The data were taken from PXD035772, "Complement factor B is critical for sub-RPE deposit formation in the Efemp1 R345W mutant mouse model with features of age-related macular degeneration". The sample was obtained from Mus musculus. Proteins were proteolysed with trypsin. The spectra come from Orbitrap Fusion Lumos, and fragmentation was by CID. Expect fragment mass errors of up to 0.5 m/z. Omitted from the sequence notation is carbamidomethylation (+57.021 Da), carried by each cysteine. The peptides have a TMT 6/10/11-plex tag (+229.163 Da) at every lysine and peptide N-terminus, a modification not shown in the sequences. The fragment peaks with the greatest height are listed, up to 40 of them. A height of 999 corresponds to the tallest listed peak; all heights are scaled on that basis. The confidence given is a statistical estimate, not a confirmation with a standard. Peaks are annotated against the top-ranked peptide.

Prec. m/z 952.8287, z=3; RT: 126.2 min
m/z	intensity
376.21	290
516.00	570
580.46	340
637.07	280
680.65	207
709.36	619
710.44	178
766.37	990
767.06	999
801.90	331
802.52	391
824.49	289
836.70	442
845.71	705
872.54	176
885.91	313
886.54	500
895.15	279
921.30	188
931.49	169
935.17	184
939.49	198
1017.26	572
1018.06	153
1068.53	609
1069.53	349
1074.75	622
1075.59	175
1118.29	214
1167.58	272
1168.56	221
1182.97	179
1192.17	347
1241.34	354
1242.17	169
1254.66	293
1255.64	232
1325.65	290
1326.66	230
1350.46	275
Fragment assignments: 376.21 y1 +K | 709.36 y4 +SFV | 824.49 y5 +D | 939.49 y6 +D | 1068.53 y7 +E | 1167.58 y8 +V | 1254.66 y9 +S | 1325.65 y10 +A | 516.00 b5 2+ | 580.46 b6 2+ +E | 637.07 b7 2+ +L | 680.65 b8 2+ +S | 766.37 b10 2+ +GD | 801.90 b11 2+ +A | 845.71 b12 2+ +S | 895.15 b13 2+ +V | 1017.26 b15 2+ +ED | 1074.75 b16 2+ +D | 1118.29 b17 2+ +S | 1241.34 b19 2+ +FV | 885.91 b13-H2O 2+ | 710.44 y4 13C | 1069.53 y7 13C | 1168.56 y8 13C | 1326.66 y10 13C
Best candidate: KQEADELSGDASVEDDSFVK
Est. probability: 99%
Mods: only the fixed ones
Chemical formula: C114[13C]12H201N26[15N]3O45
Calculated monoisotopic mass: 2855.4645 Da
Precursor error: -0.1 ppm
Matched intensity: 68%
Cleavages seen: 13 of 19
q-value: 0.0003
Neutral mass: 2855.464 Da